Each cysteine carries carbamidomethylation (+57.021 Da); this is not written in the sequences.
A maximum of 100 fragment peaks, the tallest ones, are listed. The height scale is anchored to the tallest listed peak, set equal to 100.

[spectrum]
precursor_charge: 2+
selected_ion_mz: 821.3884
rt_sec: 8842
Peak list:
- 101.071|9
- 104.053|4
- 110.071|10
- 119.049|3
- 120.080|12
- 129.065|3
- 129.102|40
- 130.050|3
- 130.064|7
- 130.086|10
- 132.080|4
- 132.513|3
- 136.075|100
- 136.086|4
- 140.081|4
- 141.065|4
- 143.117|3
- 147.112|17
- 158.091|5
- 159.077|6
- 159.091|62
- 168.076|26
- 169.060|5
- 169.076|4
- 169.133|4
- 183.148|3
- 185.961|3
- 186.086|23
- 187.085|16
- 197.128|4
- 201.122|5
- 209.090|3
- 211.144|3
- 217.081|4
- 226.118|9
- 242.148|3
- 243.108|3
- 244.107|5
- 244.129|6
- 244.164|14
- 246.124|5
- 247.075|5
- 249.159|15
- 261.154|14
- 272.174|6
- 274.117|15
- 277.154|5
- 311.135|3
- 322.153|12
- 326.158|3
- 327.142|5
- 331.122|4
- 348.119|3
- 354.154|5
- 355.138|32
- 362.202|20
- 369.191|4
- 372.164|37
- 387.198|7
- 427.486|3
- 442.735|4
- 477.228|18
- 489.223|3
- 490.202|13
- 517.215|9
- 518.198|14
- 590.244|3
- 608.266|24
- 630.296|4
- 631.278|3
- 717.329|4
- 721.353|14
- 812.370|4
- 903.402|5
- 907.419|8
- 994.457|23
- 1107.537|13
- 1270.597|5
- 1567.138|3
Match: QGWYLSWIMDTNK
Est. probability: 0.99
PTMs: none | Monoisotopic mass: 1640.7657 Da | Matched intensity: 77% | Cleavages seen: 11 of 12 | From protein: Elongation factor 1 alpha-like protein (DASC09_038020, A0AAV5QNT6) | Location: 312-324 | Observed mass: 1640.762 Da | Residues whose order the peaks leave open: Q1-G2
Peak labels: 101.071 = a1 | 104.053 = Imm-M | 129.102 = y1-H2O | 130.086 = y1-NH3 | 136.075 = Imm-Y | 147.112 = y1 | 158.091 = a2 | 159.091 = Imm-W | 168.076 = b2-H2O | 169.060 = b2-NH3 | 186.086 = b2 | 201.122 = LS internal | 217.081 = DT internal | 244.107 = GW internal | 244.129 = y2-NH3 | 246.124 = SW-CO internal | 247.075 = MD internal | 249.159 = YL-CO internal | 261.154 = y2 | 274.117 = SW internal | 277.154 = YL internal | 331.122 = DTN internal | 348.119 = MDT internal | 354.154 = b3-H2O | 355.138 = b3-NH3 | 362.202 = y3 | 369.191 = LSW-H2O internal | 372.164 = b3 | 387.198 = LSW internal | 477.228 = y4 | 489.223 = y8-NH3++ | 517.215 = b4-H2O | 518.198 = b4-NH3 | 608.266 = y5 | 630.296 = b5-H2O | 631.278 = b5-NH3 | 717.329 = b6-H2O | 721.353 = y6 | 812.370 = prec-H2O++ | 903.402 = b7-H2O | 907.419 = y7 | 994.457 = y8 | 1107.537 = y9 | 1270.597 = y10

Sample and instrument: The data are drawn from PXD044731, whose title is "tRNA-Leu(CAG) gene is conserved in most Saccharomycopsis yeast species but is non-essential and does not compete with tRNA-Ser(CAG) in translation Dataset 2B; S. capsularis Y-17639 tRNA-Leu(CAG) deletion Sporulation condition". Material from Saccharomycopsis capsularis was analysed. Recorded for this sample: strain: NRRL Y-17639; genotype: tRNA-Leu(CAG) deletion; material: cells; treatment: sporulation condition; medium: YM agar; time: 24 days at 25 °C. The proteins underwent trypsin digestion. Precursors were fragmented using HCD; instrument: Q Exactive.